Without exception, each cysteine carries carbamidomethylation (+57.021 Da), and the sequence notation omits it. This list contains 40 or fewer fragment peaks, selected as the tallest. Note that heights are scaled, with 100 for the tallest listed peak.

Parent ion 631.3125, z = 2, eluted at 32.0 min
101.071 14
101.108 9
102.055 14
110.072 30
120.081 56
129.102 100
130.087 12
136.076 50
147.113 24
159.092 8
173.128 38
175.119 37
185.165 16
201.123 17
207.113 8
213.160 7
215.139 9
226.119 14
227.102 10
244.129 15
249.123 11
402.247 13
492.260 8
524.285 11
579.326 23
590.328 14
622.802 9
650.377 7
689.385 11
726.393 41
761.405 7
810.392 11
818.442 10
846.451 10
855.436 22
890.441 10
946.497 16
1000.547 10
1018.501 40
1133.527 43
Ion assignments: imm(F) at 120.081; imm(Y) at 136.076; y9 at 1133.527; y6 at 726.393; y8 at 1018.501; y1 at 175.119; y5 at 579.326; y7 at 855.436; b2 at 244.129; b2-H2O at 226.119; imm(E) at 102.055; b2-NH3 at 227.102; p-NH3 2+ at 622.802; a1 at 101.108
Proposed sequence: KDYEFGSFLR
Reliability: 99%
Runners-up: -
Mods: none
Molecular formula: C59H84N14O17
Calculated mass: 1260.6139 Da
Mass error: -2.7 ppm
Matched intensity: 47%
Neutral mass: 1260.610 Da
Residues the ladder does not order: G6-L9

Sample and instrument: Species: Pocillopora acuta. Sample details: material: whole larvae (pool of 10); time: stage 4 settler. Protein digestion was performed with trypsin. The measurements used Q Exactive HF as the mass spectrometer and HCD for fragmentation.